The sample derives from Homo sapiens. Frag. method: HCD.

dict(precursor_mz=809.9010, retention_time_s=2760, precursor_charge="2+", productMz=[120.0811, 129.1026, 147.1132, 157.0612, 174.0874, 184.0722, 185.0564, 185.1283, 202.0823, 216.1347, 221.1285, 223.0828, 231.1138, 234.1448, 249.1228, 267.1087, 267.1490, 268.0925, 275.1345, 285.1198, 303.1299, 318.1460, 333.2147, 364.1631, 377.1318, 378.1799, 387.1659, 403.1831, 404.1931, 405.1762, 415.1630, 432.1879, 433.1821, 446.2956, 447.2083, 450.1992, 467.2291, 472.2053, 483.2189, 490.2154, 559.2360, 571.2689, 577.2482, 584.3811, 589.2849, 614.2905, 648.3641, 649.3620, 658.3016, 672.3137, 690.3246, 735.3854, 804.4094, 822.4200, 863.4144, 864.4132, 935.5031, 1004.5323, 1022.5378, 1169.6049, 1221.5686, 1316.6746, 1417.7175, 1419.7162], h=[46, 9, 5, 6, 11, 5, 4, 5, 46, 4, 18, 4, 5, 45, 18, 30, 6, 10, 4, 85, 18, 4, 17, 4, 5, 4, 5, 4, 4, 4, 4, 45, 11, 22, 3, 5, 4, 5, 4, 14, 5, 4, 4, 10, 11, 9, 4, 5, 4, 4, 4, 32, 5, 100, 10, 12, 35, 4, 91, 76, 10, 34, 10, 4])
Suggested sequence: NSTFFSISSSDLVSK, probability 99%
Bonds covered: 11 of 14
Protein match: Vacuolar protein sorting-associated protein 4B (VPS4B, O75351)
Protein positions: 193-207
Measured neutral mass: 1617.787 Da
Order not fixed by the main ion series: N1-S2, S9-D11
Peak identities: 147.1132 (y1 +K) | 234.1448 (y2 +S) | 333.2147 (y3 +V) | 446.2956 (y4 +L) | 735.3854 (y7 +SSD) | 822.4200 (y8 +S) | 935.5031 (y9 +I) | 1022.5378 (y10 +S) | 1169.6049 (y11 +F) | 1316.6746 (y12 +F) | 1417.7175 (y13 +T) | 202.0823 (b2 +NS) | 303.1299 (b3 +T) | 450.1992 (b4 +F) | 129.1026 (y1-18) | 216.1347 (y2-18) | 804.4094 (y8-18) | 1004.5323 (y10-18) | 184.0722 (b2-18) | 185.0564 (b2-17) | 285.1198 (b3-18) | 432.1879 (b4-18) | 174.0874 (a2) | 275.1345 (a3) | 221.1285 (internal TF-28) | 231.1138 (internal TF-18) | 249.1228 (internal TF) | 377.1318 (internal SSSD) | 403.1831 (internal SSDL) | 120.0811 (immonium F)